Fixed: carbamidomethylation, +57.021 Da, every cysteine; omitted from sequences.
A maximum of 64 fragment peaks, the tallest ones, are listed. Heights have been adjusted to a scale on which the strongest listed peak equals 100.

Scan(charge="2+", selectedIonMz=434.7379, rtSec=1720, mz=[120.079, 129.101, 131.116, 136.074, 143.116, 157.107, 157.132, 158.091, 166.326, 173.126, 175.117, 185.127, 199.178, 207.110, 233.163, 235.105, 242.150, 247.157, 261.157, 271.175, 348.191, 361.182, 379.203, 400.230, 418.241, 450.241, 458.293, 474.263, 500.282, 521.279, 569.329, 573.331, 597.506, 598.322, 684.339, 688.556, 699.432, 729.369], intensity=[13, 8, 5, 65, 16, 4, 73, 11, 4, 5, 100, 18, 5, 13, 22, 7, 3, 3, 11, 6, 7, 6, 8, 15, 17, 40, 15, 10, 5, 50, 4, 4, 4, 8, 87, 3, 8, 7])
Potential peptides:
  ALYAAGFR	99%
Calculated mass: 867.4603 Da
Explained intensity: 72%
Precursor neutral mass: 867.461 Da
Residues the ladder does not order: A1-L2, G6-F7
Fragment ions: 120.079 -> Imm-F, 136.074 -> Imm-Y, 157.107 -> y1-H2O, 157.132 -> a2, 158.091 -> y1-NH3, 175.117 -> y1, 185.127 -> b2, 207.110 -> internal YA-CO, 235.105 -> internal YA, 348.191 -> b3, 379.203 -> y3, 450.241 -> y4, 521.279 -> y5, 684.339 -> y6

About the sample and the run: Proteolysis: trypsin. Recorded with HCD fragmentation (instrument: Orbitrap Exploris 480).